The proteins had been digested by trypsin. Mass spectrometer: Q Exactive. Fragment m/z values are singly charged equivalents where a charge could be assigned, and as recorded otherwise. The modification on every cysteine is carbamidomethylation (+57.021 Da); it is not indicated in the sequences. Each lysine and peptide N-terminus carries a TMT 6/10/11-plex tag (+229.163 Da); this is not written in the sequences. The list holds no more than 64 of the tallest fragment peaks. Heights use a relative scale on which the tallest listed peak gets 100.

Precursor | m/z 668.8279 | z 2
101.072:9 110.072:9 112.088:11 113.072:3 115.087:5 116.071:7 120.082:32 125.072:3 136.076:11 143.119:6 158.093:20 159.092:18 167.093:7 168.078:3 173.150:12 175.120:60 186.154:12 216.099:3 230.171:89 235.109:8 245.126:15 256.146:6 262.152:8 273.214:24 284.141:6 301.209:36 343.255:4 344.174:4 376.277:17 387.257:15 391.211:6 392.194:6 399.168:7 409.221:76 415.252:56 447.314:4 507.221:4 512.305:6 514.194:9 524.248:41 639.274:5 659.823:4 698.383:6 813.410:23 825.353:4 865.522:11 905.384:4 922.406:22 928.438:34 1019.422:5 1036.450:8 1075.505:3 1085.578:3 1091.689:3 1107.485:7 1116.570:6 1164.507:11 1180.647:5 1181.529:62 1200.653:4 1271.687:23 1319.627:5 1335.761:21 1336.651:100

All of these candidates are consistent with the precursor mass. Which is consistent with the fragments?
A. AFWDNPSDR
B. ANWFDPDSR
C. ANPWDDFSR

Which one? C, ANPWDDFSR.

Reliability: 99%
Peaks accounted for: R-NH3 immonium = 112.088 | F immonium = 120.082 | y1-NH3 = 158.093 | W immonium = 159.092 | y1 = 175.120 | tag ion = 230.171 | internal FS = 235.109 | y2-NH3 = 245.126 | internal PW-CO = 256.146 | y2 = 262.152 | a1 = 273.214 | internal PW = 284.141 | b1 = 301.209 | a2 = 387.257 | y3-H2O = 391.211 | y3-NH3 = 392.194 | internal PWD = 399.168 | y3 = 409.221 | b2 = 415.252 | y4-NH3 = 507.221 | b3 = 512.305 | internal PWDD = 514.194 | y4 = 524.248 | y5 = 639.274 | precursor-H2O^2 = 659.823 | b4 = 698.383 | b5 = 813.410 | y6 = 825.353 | y7-NH3 = 905.384 | y7 = 922.406 | b6 = 928.438 | y8-NH3 = 1019.422 | y8 = 1036.450 | b7 = 1075.505 | precursor = 1336.651